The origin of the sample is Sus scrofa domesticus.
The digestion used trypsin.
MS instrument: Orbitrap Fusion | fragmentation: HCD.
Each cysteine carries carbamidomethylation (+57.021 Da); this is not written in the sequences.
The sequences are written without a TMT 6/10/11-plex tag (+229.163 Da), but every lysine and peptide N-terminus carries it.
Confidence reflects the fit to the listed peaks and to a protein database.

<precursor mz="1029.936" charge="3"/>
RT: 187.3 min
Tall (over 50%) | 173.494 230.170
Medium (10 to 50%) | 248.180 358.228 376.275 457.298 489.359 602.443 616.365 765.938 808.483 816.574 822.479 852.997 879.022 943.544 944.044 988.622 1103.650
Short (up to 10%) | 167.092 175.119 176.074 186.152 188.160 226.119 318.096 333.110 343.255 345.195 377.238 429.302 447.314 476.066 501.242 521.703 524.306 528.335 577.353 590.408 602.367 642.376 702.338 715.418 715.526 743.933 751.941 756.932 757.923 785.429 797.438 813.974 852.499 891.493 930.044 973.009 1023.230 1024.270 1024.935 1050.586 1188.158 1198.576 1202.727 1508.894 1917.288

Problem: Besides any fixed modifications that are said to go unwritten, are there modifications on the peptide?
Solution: Yes. To be listed: deamidation on N15.

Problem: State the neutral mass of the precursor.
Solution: First m/z − 1.00728, then × 3: 3086.786 Da.

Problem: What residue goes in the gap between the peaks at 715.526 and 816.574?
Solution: The separation is 101.048, consistent with threonine (T) at residue mass 101.048.

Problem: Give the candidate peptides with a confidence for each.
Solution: QVANMTKPTTIIEVN[+0.9840]GDTIIIK
How sure: high, 99%
Competing matches: none

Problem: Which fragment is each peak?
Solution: 230.170 = intact tag; 376.275 = y(1); 944.044 = b(13)++ iso1; 765.938 = b(10)++; 489.359 = y(2); 943.544 = b(13)++; 358.228 = b(1); 822.479 = b(11)++; 879.022 = b(12)++; 988.622 = y(7); 616.365 = b(7)++; 457.298 = b(2); 602.443 = y(3); 1103.650 = y(8); 816.574 = y(5); 715.418 = b(9)++; 1050.586 = b(15)++; 642.376 = b(4); 756.932 = b(10)-H2O++; 429.302 = a(2); 715.526 = y(4); 813.974 = b(11)-NH3++; 1202.727 = y(9); 528.335 = b(3)

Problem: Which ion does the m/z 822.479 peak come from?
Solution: The signal at m/z 822.479 is annotated b(11)++: the first 11 residues (QVANMTKPTTI), charge 2+.

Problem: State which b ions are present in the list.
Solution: b1, b2, b3, b4, b7, b9, b10, b11, b12, b13 and b15.